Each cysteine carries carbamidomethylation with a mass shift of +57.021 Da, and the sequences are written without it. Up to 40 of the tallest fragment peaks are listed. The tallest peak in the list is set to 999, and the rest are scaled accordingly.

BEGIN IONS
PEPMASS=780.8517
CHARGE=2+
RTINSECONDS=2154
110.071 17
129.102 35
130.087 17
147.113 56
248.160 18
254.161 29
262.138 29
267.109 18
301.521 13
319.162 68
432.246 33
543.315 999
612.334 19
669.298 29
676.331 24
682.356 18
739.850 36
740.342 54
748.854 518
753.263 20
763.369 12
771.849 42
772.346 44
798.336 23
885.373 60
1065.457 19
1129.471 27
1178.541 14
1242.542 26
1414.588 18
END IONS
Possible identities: {"RPGNEDESPM[+15.9949]IGDK": "confident"}
Modifications: oxidation on M10
Error: +0.2 ppm
Explained intensity: 49%
Bond coverage: 8 of 13
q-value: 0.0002
Measured neutral mass: 1559.689 Da
Stretches of unproven order: R1-P2, G3-D6, P9-M10
Peak identities: 129.102 y1-H2O | 130.087 y1-NH3 | 147.113 y1 | 254.161 b2 | 262.138 y2 | 319.162 y3 | 432.246 y4 | 612.334 y6-CH4SO | 669.298 b6 | 676.331 y6 | 748.854 precursor-CH4SO++ | 763.369 y7 | 771.849 precursor-H2O++ | 772.346 precursor-NH3++ | 798.336 b7 | 885.373 b8 | 1065.457 b10-CH4SO | 1129.471 b10 | 1178.541 b11-CH4SO | 1242.542 b11 | 1414.588 b13

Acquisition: Conditions of this sample: organism: Gallus gallus; fraction: high-pH fraction 7. The proteins underwent trypsin digestion. Tandem mass spectra were obtained on Q Exactive by means of HCD fragmentation.